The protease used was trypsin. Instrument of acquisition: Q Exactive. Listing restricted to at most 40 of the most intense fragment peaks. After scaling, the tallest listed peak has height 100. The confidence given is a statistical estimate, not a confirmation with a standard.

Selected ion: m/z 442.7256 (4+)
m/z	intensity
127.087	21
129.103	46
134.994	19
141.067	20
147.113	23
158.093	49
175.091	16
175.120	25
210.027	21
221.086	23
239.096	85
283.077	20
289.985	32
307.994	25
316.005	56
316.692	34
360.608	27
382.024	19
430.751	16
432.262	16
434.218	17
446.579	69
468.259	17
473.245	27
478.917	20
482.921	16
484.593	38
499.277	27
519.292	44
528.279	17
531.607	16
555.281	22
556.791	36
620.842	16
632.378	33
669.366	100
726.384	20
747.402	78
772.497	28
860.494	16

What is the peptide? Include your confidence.
NAMNPKDHIDLSKER
Match confidence: near certain, 99%

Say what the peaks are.
a2 158.093
y1 175.120
y5++ 316.692
y7++ 430.751
y3 432.262
y11+++ 446.579
y12+++ 484.593
y8++ 499.277
y4 519.292
y13+++ 528.279
y9++ 556.791
y10++ 620.842
y5 632.378
y11++ 669.366
y12++ 726.384
y6 747.402
y7 860.494